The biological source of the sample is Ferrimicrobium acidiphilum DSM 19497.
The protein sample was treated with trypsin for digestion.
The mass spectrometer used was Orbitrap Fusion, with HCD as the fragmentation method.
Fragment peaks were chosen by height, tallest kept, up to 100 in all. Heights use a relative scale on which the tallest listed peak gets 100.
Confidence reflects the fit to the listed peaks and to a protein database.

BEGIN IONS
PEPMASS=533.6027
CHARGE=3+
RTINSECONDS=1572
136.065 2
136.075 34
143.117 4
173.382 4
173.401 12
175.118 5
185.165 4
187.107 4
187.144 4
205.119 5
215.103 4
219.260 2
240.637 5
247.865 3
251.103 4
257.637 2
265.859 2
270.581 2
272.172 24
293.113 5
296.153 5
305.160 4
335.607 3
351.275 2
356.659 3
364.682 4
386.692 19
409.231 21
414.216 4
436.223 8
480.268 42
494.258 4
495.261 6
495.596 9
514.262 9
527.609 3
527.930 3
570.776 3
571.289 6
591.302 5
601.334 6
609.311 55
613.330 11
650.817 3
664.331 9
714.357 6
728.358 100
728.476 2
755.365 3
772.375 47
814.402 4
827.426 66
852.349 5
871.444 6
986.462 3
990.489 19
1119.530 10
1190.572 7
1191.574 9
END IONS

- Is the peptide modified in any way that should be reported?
  No, none to report.

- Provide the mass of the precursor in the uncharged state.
  By the relation M = (m/z − 1.00728) × 3, M is 1597.786 Da.

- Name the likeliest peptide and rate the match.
  DRLEVDVYEAHPR
Certainty: 99%

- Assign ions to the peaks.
  136.075 [imm Y] | 175.118 [y1] | 187.107 [VD-CO internal] | 205.119 [y3²⁺] | 215.103 [VD internal] | 240.637 [y4²⁺] | 257.637 [b4²⁺] | 272.172 [y2] | 293.113 [YE internal] | 296.153 [y5-H2O²⁺] | 305.160 [y5²⁺] | 364.682 [b6²⁺] | 386.692 [y6²⁺] | 409.231 [y3] | 414.216 [b7²⁺] | 436.223 [y7²⁺] | 480.268 [y4] | 495.261 [y12³⁺] | 495.596 [y12³⁺ M+1] | 514.262 [b4] | 527.930 [parent-NH3³⁺] | 591.302 [y5-H2O] | 609.311 [y5] | 613.330 [b5] | 728.358 [b6] | 772.375 [y6] | 827.426 [b7] | 871.444 [y7] | 986.462 [y8] | 990.489 [b8] | 1119.530 [b9] | 1190.572 [b10] | 1191.574 [b10 M+1]